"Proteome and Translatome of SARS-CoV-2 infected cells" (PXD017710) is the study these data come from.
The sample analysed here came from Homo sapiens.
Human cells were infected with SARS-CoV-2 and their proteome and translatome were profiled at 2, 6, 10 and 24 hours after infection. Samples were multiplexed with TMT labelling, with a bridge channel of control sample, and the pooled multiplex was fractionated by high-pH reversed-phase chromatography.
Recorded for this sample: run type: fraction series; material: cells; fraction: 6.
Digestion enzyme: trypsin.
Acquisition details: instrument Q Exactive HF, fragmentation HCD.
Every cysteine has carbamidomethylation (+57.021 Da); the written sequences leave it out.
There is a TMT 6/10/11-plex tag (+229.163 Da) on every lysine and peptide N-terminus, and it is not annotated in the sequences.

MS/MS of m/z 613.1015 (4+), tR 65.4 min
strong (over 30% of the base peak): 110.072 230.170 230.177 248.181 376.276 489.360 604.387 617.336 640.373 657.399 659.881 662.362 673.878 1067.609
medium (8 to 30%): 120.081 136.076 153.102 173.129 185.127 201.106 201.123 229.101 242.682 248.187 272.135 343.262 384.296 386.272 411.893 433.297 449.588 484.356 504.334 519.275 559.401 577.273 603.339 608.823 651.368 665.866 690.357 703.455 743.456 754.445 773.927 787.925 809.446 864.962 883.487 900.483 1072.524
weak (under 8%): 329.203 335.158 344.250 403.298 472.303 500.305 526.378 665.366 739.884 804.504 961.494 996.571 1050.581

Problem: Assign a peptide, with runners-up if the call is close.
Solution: RRDPPNGPNLPMATVDIK
Confidence: firm, 99%

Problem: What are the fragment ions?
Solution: 173.129 internal TV-28 | 201.106 internal PM-28 | 201.123 internal TV | 229.101 internal PM | 230.170 cleaved tag | 272.135 internal RD | 329.203 b(3)^2 | 376.276 y(1) | 386.272 b(1) | 411.893 b(9)^3 | 449.588 b(10)^3 | 489.360 y(2) | 577.273 internal PPNGPN | 604.387 y(3) | 608.823 b(9)-17^2 | 617.336 b(9)^2 | 640.373 b(3)-17 | 657.399 b(3) | 665.366 b(10)-17^2 | 665.866 b(10)-17^2 13C | 673.878 b(10)^2 | 703.455 y(4) | 754.445 b(4) | 787.925 b(12)^2 | 804.504 y(5) | 864.962 b(14)-18^2

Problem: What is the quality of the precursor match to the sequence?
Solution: Calc. m/z 613.0992, error +3.8 ppm.

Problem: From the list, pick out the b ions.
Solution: b1, b3, b4, b9, b10 and b12.

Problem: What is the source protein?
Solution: Actin nucleation-promoting factor WASL (WASL, O00401), residues 148 to 165.

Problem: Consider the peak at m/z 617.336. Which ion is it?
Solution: The peak at m/z 617.336 is assigned to b(9)^2, which represents the first 9 residues (RRDPPNGPN), charge 2+.